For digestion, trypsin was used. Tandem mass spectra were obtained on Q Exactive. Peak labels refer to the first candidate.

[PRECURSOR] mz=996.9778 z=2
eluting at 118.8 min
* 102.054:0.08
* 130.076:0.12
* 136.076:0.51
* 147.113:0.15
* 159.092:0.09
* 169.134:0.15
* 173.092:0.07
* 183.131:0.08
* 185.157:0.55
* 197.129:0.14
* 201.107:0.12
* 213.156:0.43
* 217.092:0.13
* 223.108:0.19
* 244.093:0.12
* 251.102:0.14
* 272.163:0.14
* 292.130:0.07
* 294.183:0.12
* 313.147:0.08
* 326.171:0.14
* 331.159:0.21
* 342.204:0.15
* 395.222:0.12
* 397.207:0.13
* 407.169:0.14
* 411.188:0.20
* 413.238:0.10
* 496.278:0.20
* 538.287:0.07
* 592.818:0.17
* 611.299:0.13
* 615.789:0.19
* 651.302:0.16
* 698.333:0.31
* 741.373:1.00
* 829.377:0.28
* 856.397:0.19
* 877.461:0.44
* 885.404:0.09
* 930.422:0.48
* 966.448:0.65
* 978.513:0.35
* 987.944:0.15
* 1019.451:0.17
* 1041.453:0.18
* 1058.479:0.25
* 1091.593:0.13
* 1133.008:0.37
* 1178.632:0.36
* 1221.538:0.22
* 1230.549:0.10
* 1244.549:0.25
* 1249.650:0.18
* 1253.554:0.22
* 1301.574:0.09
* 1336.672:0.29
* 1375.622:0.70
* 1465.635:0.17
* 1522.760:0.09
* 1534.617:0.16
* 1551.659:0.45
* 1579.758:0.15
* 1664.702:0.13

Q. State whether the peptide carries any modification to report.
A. No modification to report.

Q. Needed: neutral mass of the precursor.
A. Subtract 1.00728 from the m/z and multiply the result by 2: 1991.941 Da.

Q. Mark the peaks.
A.
- y1, 147.113
- y4, 538.287
- y7, 877.461
- y8, 978.513
- y9, 1091.593
- y10, 1178.632
- y11, 1249.650
- y14, 1522.760
- y15, 1579.758
- b2, 251.102
- a2, 223.108
- imm(E), 102.054
- imm(Y), 136.076

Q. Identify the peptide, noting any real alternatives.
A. SYYGGESASITPLEDLYK
Confidence in the match: 99%

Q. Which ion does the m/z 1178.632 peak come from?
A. The peak at m/z 1178.632 belongs to y10, i.e. the last 10 residues (SITPLEDLYK), charge 1+.

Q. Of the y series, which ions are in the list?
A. y1, y4, y7, y8, y9, y10, y11, y14 and y15.